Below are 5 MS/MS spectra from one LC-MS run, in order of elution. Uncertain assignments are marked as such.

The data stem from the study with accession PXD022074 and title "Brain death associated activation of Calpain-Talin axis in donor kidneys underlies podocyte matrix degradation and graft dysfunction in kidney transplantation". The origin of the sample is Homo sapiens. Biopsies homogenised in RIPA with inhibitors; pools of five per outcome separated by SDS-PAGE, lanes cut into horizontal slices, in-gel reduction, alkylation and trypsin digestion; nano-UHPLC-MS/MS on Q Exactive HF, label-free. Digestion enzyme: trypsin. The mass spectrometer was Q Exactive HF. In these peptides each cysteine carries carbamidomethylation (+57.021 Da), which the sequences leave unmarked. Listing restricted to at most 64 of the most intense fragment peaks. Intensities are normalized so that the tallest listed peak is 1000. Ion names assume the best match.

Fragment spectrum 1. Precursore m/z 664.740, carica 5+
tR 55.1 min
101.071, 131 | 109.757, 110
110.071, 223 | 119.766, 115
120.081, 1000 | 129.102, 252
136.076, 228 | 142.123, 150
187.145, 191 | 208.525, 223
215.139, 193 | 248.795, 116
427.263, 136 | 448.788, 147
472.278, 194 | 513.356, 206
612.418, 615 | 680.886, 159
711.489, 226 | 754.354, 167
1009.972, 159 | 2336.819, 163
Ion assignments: Imm-Q (101.071); Imm-H (110.071); Imm-F (120.081); y1-H2O+ (129.102); a2+ (187.145); b2+ (215.139); y8++ (448.788); y4+ (513.356); y5+ (612.418); y12++ (680.886); y6+ (711.489)
Possible peptides: {"LTESSVHDFKTEDQEVITTDFGQVVLRPK with an M+1 precursor": 0.45, "LTESSVHDFKTEDQ[Deamidated]EVITTDFGQVVLRPK": 0.15}
The extra dalton could be deamidation or an isotope peak.

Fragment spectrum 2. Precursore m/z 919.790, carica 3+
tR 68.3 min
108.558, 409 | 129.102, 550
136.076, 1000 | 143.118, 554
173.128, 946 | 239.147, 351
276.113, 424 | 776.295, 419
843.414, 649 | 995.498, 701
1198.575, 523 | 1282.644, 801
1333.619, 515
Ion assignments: y1-H2O+ (129.102); Imm-Y (136.076); a2+ (143.118); b8+ (843.414); y8+ (995.498); b11+ (1198.575); y11+ (1282.644)
Possible peptides: {"GINDSKDLPEEYLSSIYEEIEGKK with an M+1 precursor": 0.60}

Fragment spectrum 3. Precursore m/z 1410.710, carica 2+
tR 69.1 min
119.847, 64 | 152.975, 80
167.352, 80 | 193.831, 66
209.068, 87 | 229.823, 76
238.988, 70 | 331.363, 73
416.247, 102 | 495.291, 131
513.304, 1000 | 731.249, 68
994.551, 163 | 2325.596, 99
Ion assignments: y4+ (416.247); y5-H2O+ (495.291); y5+ (513.304); y10+ (994.551)
Possible peptides: {"VSLLFEDDVDSGGSLFGSPPTSVPPATK with an M+1 precursor": 0.60}

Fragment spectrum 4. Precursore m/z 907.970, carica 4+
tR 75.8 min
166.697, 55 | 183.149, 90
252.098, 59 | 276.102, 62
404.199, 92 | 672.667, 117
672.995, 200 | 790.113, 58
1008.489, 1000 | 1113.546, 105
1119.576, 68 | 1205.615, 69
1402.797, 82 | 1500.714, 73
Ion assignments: b19+++ (672.667); b19++ (1008.489); b21++ (1113.546); y10+ (1119.576); b23++ (1205.615); y13+ (1402.797)
Possible peptides: {"NMASLGGHIISRHPDSDLNPILAVGNCTLNLLSK with an M+1 precursor": 0.45, "NMASLGGHIISRHPDSDLNPILAVGNCTLN[Deamidated]LLSK": 0.05, "NMASLGGHIISRHPDSDLNPILAVGN[Deamidated]CTLNLLSK": 0.05}
The extra dalton could be deamidation or an isotope peak.

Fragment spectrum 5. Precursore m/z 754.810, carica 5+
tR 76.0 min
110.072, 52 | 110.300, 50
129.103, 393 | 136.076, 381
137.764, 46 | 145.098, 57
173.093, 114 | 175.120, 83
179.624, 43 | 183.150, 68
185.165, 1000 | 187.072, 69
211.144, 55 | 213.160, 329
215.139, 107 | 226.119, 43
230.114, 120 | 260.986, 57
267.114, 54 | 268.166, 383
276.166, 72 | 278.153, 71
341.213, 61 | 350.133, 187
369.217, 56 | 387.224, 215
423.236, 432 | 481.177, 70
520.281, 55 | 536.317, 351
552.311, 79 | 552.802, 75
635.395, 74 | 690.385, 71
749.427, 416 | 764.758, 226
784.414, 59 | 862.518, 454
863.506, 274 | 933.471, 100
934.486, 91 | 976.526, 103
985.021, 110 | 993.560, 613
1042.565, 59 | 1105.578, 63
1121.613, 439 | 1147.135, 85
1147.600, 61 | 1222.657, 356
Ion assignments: Imm-H (110.072); y1-H2O+ (129.103); Imm-Y (136.076); a2+ (185.165); b2+ (213.160); y2+ (278.153); internal ADY (350.133); internal ADYM (481.177); y4+ (520.281); y6+ (690.385); y20+++ (764.758); y8+ (933.471); y17++ (985.021)
Possible peptides: {"LVADYMAEKLNLDPLITHTLNLDKINEAVELMK with an M+2 precursor": 0.75, "LVADYMAEKLN[Deamidated]LDPLITHTLNLDKINEAVELMK with an M+1 precursor": 0.10}
The extra dalton could be deamidation or an isotope peak.
Species: Homo sapiens